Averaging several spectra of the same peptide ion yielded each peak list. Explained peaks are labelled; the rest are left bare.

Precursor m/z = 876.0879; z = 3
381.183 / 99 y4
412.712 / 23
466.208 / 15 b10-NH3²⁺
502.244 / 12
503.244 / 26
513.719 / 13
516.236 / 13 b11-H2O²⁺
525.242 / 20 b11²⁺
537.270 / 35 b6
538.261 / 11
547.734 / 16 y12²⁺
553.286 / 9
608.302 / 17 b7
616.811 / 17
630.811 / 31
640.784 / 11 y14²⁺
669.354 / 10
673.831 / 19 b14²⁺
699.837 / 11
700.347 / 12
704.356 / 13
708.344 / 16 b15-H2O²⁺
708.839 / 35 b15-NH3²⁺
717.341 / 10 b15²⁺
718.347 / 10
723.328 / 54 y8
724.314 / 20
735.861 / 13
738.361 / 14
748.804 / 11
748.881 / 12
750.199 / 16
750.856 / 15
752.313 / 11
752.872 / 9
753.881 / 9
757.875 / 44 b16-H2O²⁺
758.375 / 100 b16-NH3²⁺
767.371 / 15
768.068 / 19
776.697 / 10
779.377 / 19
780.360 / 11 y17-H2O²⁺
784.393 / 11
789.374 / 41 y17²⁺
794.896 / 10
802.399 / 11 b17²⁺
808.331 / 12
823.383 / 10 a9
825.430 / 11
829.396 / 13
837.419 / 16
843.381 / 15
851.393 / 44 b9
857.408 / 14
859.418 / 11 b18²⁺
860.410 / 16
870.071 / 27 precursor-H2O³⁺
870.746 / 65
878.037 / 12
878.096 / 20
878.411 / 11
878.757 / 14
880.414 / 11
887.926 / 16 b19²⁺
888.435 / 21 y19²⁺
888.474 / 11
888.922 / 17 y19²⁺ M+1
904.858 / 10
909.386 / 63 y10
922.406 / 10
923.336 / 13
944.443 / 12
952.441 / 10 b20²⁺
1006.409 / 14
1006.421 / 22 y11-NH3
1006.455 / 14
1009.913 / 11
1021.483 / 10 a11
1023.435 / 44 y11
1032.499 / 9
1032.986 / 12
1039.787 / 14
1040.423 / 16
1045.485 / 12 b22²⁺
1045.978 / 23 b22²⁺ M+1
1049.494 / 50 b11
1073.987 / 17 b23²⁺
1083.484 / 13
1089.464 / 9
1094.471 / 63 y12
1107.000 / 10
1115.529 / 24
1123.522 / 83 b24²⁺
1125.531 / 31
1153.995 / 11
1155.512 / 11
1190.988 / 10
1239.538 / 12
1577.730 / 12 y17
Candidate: SHAAVAAENPTPISSVANGEGEGVPGAH
Certainty: 99%
Formula: C110H172N34O41
Calculated mass: 2625.2419 Da
Explained intensity: 55%
Residues whose order the peaks leave open: S1-A6, E8-N9, P10-T11, P12-S14, G21-E22, P25-H28

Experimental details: organism=Zea mays. Ions fragmented via CID.